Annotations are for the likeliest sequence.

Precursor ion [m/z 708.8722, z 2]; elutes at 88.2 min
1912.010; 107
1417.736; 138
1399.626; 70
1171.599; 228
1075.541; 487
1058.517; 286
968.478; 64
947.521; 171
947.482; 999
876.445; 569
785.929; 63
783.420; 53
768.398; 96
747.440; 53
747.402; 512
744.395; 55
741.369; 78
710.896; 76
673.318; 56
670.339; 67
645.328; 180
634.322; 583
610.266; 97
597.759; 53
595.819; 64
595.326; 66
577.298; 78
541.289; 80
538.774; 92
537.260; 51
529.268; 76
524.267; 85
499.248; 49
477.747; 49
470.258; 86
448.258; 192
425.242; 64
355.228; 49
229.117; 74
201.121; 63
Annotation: 201.12 -> a2, 229.12 -> b2, 448.26 -> y4, 470.26 -> b4, 524.27 -> b5-17, 529.27 -> y10-18^2+, 577.30 -> y5, 634.32 -> y6, 670.34 -> b6, 747.40 -> y7, 783.42 -> b7, 876.45 -> y8, 947.48 -> y9, 1058.52 -> y10-17, 1075.54 -> y10, 1171.60 -> y11-17
Rank 1: DLLQAELGEMLGK 0.99
Mods: none | Formula: C61H105N15O21S | Calculated monoisotopic mass: 1415.7330 Da | Share of listed intensity explained: 70% | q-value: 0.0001 | From protein: Ictacalcin-like (LOC115176066, A0A674CU99) | Residues: 108-120

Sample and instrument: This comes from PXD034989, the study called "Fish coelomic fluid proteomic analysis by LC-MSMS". Digestion of the proteins employed trypsin. Data acquired on timsTOF Pro.